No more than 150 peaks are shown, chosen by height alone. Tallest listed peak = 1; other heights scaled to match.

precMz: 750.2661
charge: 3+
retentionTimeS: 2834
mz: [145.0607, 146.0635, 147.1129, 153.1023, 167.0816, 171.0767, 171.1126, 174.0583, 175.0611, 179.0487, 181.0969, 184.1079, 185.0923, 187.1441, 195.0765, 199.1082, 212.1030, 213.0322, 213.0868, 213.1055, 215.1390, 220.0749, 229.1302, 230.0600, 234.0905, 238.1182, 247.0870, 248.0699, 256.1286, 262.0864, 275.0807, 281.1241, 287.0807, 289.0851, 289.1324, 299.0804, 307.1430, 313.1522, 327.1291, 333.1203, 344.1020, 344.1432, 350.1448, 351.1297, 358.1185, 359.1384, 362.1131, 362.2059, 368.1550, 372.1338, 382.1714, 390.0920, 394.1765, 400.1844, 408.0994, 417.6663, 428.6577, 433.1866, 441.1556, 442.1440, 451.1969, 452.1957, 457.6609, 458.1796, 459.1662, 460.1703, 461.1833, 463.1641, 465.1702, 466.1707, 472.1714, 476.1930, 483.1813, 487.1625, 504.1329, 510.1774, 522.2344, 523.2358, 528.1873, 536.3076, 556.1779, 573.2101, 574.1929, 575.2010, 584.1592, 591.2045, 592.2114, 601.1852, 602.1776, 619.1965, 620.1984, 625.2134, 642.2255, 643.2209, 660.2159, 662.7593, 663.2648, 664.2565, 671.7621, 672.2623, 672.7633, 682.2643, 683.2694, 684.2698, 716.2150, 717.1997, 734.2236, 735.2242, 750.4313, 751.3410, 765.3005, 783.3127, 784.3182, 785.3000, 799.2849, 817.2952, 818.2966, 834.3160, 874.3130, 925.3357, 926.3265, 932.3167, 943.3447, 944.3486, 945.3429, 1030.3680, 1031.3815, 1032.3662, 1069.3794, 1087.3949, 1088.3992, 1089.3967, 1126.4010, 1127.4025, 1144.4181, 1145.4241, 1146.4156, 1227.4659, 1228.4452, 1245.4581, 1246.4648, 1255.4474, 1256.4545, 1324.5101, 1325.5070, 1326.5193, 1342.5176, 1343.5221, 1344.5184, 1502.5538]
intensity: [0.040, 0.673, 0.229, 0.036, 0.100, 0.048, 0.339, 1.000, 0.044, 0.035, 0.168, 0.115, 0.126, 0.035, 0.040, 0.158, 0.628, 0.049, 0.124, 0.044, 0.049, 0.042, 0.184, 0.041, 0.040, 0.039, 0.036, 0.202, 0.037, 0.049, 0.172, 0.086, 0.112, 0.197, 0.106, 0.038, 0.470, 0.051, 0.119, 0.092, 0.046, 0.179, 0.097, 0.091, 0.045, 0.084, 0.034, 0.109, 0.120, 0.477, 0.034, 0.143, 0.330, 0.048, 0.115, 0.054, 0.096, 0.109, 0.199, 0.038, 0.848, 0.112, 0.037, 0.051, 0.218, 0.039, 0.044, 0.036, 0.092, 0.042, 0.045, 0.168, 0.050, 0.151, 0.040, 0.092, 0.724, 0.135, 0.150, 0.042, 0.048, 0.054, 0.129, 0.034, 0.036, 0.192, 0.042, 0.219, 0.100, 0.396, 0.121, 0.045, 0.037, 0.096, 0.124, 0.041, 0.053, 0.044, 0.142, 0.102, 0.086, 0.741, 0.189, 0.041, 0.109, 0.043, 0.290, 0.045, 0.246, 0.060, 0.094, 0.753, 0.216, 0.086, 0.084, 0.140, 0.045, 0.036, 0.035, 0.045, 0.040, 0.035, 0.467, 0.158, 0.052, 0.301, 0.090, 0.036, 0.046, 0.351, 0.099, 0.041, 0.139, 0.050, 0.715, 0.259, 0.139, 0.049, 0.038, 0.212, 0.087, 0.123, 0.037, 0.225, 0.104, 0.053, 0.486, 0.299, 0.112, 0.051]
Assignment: (+42.01)-MDPNC(+57.02)SC(+57.02)PTGGSC(+57.02)TC(+57.02)AGSC(+57.02)K, probability 99%
Modified residues: acetylation on the N-terminus, carbamidomethylation on C5, carbamidomethylation on C7, carbamidomethylation on C13, carbamidomethylation on C15 and carbamidomethylation on C19 | Elemental formula: C82H133N27O35S6 | Bond coverage: 17 of 19 | Measured neutral mass: 2247.776 Da | Order taken from the database: P3-C5
Fragment ions:
147.11 y1
307.14 y2
394.18 y3
451.20 y4
522.23 y5
682.26 y6
783.31 y7
943.34 y8
472.17 y8(2+)
1030.37 y9
1087.39 y10
1144.42 y11
1245.46 y12
1342.52 y13
671.76 y13(2+)
1502.55 y14
174.06 b1
289.09 b2
660.22 b5
289.13 y2-H2O
433.19 y4-H2O
664.26 y6-H2O
333.12 y6-NH3(2+)
765.30 y7-H2O
925.34 y8-H2O
1069.38 y10-H2O
1126.40 y11-H2O
1227.47 y12-H2O
1228.45 y12-NH3
1324.51 y13-H2O
662.76 y13-H2O(2+)
146.06 a1
145.06 int GS
171.11 int PT-CO
181.10 int PT-H2O
184.11 int PN-CO
185.09 int DP-CO
199.11 int PT
212.10 int PN
213.09 int DP
220.07 int C(+57.02)S-CO
230.06 int C(+57.02)S-H2O
234.09 int C(+57.02)T-CO
238.12 int PTG-H2O
247.09 int NC(+57.02)-CO
248.07 int C(+57.02)S
256.13 int PTG
262.09 int C(+57.02)T
275.08 int NC(+57.02)
313.15 int PTGG
327.13 int DPN
344.10 int NC(+57.02)S-H2O
359.14 int C(+57.02)PT
362.11 int NC(+57.02)S
372.13 int PNC(+57.02)
390.09 int C(+57.02)SC(+57.02)-H2O
400.18 int PTGGS
408.10 int C(+57.02)SC(+57.02)
459.17 int PNC(+57.02)S
487.16 int DPNC(+57.02)
619.20 int PNC(+57.02)SC(+57.02)
175.06 b1 iso1
213.11 int PN iso1
452.20 y4 iso1
460.17 int PNC(+57.02)S iso1
523.24 y5 iso1
620.20 int PNC(+57.02)SC(+57.02) iso1
663.26 y13-H2O(2+) iso1
672.26 y13(2+) iso1
672.76 y13(2+) iso2
683.27 y6 iso1
684.27 y6 iso2
784.32 y7 iso1
944.35 y8 iso1
1088.40 y10 iso1
1089.40 y10 iso2
1127.40 y11-H2O iso1
1145.42 y11 iso1
1246.46 y12 iso1
1325.51 y13-H2O iso1
1326.52 y13-H2O iso2
1343.52 y13 iso1
1344.52 y13 iso2

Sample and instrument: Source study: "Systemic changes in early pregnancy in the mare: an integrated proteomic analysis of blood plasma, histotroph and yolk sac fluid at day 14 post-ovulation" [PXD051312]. Organism: Equus caballus. Enzyme used for proteolysis: trypsin. Ion dissociation was performed by HCD.